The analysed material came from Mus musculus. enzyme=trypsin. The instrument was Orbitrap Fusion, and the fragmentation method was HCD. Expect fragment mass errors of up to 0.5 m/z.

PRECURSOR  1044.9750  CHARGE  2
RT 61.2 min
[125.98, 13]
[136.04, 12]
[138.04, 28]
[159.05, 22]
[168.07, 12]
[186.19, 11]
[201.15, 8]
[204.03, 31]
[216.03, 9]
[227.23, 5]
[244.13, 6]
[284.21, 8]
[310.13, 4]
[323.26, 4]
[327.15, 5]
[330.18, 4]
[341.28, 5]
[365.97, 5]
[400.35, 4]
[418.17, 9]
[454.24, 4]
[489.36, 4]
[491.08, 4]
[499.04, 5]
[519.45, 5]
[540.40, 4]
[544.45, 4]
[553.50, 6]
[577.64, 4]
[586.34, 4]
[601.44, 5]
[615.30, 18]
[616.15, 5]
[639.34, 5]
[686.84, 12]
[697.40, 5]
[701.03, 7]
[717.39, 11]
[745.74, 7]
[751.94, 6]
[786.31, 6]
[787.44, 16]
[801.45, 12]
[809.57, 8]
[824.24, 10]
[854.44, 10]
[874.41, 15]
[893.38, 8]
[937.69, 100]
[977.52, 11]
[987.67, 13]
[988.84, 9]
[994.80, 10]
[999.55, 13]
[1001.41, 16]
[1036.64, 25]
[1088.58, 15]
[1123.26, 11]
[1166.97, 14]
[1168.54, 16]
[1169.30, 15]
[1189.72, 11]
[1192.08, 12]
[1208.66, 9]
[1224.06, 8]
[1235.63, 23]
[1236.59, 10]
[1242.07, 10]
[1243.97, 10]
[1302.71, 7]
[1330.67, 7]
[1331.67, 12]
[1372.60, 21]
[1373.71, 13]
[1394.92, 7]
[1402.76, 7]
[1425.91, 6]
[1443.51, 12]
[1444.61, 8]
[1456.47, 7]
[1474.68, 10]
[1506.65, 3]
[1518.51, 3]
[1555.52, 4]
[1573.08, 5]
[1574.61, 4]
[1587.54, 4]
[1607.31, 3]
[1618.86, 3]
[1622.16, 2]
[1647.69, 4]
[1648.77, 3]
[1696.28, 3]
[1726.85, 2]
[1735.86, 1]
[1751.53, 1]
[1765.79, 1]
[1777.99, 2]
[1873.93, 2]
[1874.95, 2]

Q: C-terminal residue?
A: Arginine, symbol R.

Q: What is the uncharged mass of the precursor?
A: 2087.935 Da, where the mass equals 2 times (m/z − 1.00728).

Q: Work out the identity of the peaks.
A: 937.69 [y16++] | 1235.63 [y10] | 1372.60 [y11] | 615.30 [y4] | 1001.41 [b9] | 787.44 [y6] | 1088.58 [y9] | 874.41 [y7] | 1373.71 [y11 isotope] | 987.67 [y8] | 1443.51 [y12] | 1331.67 [a13] | 686.84 [y11++] | 136.04 [imm. Y] | 717.39 [b7] | 1236.59 [y10 isotope] | 994.80 [y17++] | 854.44 [b8] | 1474.68 [b14] | 216.03 [b2] | 988.84 [y8 isotope] | 1444.61 [y12 isotope] | 1302.71 [b12] | 616.15 [y4 isotope] | 1647.69 [y14] | 1648.77 [y14 isotope] | 1873.93 [y16] | 1874.95 [y16 isotope]

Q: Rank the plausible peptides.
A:
- TNPEGFAHFTLSGDYYNR [almost certain, 99%]